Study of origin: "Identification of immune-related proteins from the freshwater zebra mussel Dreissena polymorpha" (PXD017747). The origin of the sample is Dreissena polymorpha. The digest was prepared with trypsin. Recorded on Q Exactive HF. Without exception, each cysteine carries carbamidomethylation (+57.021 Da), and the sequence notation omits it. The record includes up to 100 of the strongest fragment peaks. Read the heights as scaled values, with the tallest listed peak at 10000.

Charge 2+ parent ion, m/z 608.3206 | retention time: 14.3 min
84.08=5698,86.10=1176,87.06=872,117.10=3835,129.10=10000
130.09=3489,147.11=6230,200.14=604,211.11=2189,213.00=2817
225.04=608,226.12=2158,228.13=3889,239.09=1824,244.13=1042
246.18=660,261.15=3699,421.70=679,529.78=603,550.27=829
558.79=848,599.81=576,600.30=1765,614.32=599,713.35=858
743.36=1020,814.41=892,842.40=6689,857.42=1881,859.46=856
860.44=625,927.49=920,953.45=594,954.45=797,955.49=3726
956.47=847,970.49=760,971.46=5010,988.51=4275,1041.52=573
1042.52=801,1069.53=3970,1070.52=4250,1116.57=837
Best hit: VQEAREELNK 0.99
Monoisotopic mass: 1214.6255 Da
Cleavages seen: 7 of 9
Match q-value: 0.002
Source protein: ADP-ribosylation factor (DPMN_120504, A0A9D4JS65)
Protein positions: 100-109
Precursor neutral mass: 1214.627 Da
Explained peaks: y1 (147.11), y2 (261.15), y7 (859.46), y8 (988.51), y9 (1116.57), y9++ (558.79), b2 (228.13), b6 (713.35), b7 (842.40), b7++ (421.70), b8 (955.49), b9 (1069.53), y1-H2O (129.10), y1-NH3 (130.09), y2-NH3 (244.13), y5-H2O (614.32), y8-H2O (970.49), y8-NH3 (971.46), y9-NH3++ (550.27), b2-NH3 (211.11), a2 (200.14), a7 (814.41), a8 (927.49), p-NH3++ (599.81), immonium K-NH3 (84.08), immonium L/I (86.10), immonium N (87.06)